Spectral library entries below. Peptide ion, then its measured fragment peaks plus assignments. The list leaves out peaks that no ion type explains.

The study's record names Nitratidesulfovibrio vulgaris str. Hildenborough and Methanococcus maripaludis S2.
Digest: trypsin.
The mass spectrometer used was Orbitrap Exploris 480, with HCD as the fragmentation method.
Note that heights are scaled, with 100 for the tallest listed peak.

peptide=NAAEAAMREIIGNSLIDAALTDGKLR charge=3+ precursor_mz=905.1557
158.093 18 a_2
175.120 9 y_1
186.088 30 b_2
201.125 5 int. SL
241.094 7 int. GNS-H2O
257.126 17 b_3
259.105 9 int. GNS
372.190 7 int. IGNS
386.168 13 b_4
401.743 6 y_7²⁺
437.264 5 y_8²⁺
457.205 8 b_5
473.324 32 y_4
528.240 6 b_6
529.259 11 b_10²⁺
530.296 8 y_10²⁺
585.803 10 b_11²⁺
586.837 12 y_11²⁺
588.350 14 y_5
671.342 9 b_13²⁺
689.398 47 y_6
705.848 27 b_14-H2O²⁺
714.852 42 b_14²⁺
762.388 9 b_15-H2O²⁺
772.426 7 y_15²⁺
802.484 44 y_7
815.387 6 b_8
873.522 46 y_8
885.457 6 b_17²⁺
899.489 13 p-NH3³⁺
1042.556 6 y_10-NH3
1057.515 40 b_10
1059.583 100 y_10
1093.609 6 y_20²⁺
1129.135 9 y_21²⁺
1164.646 13 y_22²⁺
1170.600 45 b_11
1172.665 65 y_11
1220.653 6 y_23-NH3²⁺
1227.620 11 b_12
1229.168 14 y_23²⁺
1264.684 13 y_24²⁺
1285.743 11 y_12
1341.672 8 b_13
1428.710 8 b_14
1541.777 11 b_15
Conf.: firm, 99%

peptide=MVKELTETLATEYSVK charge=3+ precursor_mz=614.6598
102.055 13 imm. E
104.053 15 imm. M
129.102 49 y_1-H2O
130.087 8 y_1-NH3
136.076 16 imm. Y
147.113 18 y_1
157.134 5 int. LA-CO
185.130 6 int. LA
187.145 17 int. LT-CO
197.129 4 int. LT-H2O
203.122 24 a_2
213.089 5 int. TE-H2O
215.140 9 int. LT
231.097 6 int. TE
231.118 8 b_2
246.181 7 y_2
333.213 12 y_3
446.743 5 y_8-H2O²⁺
457.739 14 b_8-H2O²⁺
466.739 6 b_8²⁺
488.257 7 b_4
496.278 21 y_4
601.334 16 b_5
625.323 19 y_5
685.355 5 b_6-NH3
702.376 18 b_6
708.354 4 y_6-H2O
726.368 64 y_6
779.396 16 y_7-H2O
797.406 100 y_7
806.425 6 y_14²⁺
813.428 6 b_7-H2O
831.432 12 b_7
892.479 5 y_8-H2O
910.490 20 y_8
914.467 27 b_8-H2O
932.479 21 b_8
1011.539 13 y_9
Conf.: firm, 99%

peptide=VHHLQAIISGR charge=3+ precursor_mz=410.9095
101.071 8 imm. Q
110.072 8 imm. H
157.135 5 int. AI-CO
158.093 5 y_1-NH3
175.119 9 y_1
185.131 3 int. AI
199.182 3 int. II-CO
201.124 3 int. IS
215.116 4 y_2-NH3
216.633 4 y_4²⁺
227.177 3 int. II
232.142 6 y_2
237.136 6 b_2
251.152 5 int. HL
275.127 5 int. HH
302.147 8 y_3-NH3
308.173 25 b_5²⁺
319.174 51 y_3
335.178 6 b_6-NH3²⁺
343.692 18 b_6²⁺
356.185 3 b_3-H2O
363.717 3 y_7-H2O²⁺
374.195 20 b_3
379.210 3 int. HLQ
414.248 3 y_4-H2O
415.232 5 y_4-NH3
432.258 100 y_4
450.246 3 int. HLQA
487.280 9 b_4
497.798 4 y_9²⁺
516.266 3 int. HHLQ
545.343 23 y_5
566.323 4 y_10²⁺
615.337 12 b_5
616.382 24 y_6
658.385 5 a_6
669.351 4 b_6-NH3
686.375 34 b_6
744.439 6 y_7
799.461 5 b_7
857.523 7 y_8
Conf.: firm, 99%

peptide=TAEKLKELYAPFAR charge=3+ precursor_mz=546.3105
102.055 4 imm. E
120.081 8 imm. F
136.076 25 imm. Y
145.098 41 a_2
173.093 30 b_2
175.120 9 y_1
207.114 4 int. YA-CO
235.109 3 int. YA
245.643 29 y_4²⁺
249.161 4 int. LY-CO
277.156 3 int. LY
281.162 4 y_5²⁺
302.135 3 b_3
371.229 6 int. EKL
393.226 10 y_3
400.731 3 b_7²⁺
430.233 3 b_4
457.276 4 b_8²⁺
473.254 5 y_4-NH3
490.279 100 y_4
499.326 3 int. EKLK
543.315 7 b_5
561.317 51 y_5
604.353 3 y_10²⁺
668.394 8 y_11²⁺
671.410 3 b_6
724.382 44 y_6
732.916 13 y_12²⁺
768.438 6 y_13²⁺
782.437 4 b_7-H2O
800.452 6 b_7
837.465 11 y_7
913.544 5 b_8
966.513 11 y_8
1094.600 5 y_9
1147.643 3 b_10
Conf.: firm, 99%